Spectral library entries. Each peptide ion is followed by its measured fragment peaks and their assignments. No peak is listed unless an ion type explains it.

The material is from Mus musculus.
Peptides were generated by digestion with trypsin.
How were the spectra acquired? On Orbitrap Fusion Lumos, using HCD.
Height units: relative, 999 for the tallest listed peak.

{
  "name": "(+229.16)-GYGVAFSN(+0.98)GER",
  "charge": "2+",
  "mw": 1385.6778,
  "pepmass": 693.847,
  "peaks": [[120.081, 78, "immonium F"], [136.076, 17, "immonium Y"], [158.092, 68, "y1-NH3"], [175.119, 288, "y1"], [187.071, 38, "GE internal"], [230.170, 201, "tag ion"], [259.197, 41, "a1"], [287.135, 23, "y2-NH3"], [287.192, 120, "b1"], [344.157, 62, "y3-NH3"], [361.183, 999, "y3"], [389.131, 19, "SN(+0.98)GE internal"], [422.260, 113, "a2"], [450.255, 100, "b2"], [458.200, 75, "y4-H2O"], [459.184, 73, "y4-NH3"], [476.210, 128, "y4"], [507.277, 221, "b3"], [546.216, 44, "y5-NH3"], [563.242, 30, "y5"], [578.350, 191, "a4"], [606.345, 320, "b4"], [649.387, 58, "a5"], [677.382, 418, "b5"], [684.841, 62, "precursor-H2O++"], [710.311, 41, "y6"], [781.347, 70, "y7"], [796.455, 89, "a6"], [824.450, 178, "b6"], [880.415, 29, "y8"], [883.487, 34, "a7"], [893.470, 22, "b7-H2O"], [911.482, 92, "b7"], [937.436, 108, "y9"], [1008.498, 29, "b8-H2O"], [1026.508, 381, "b8"], [1083.529, 34, "b9"], [1100.500, 63, "y10"]]
}
Assignment confidence: 0.99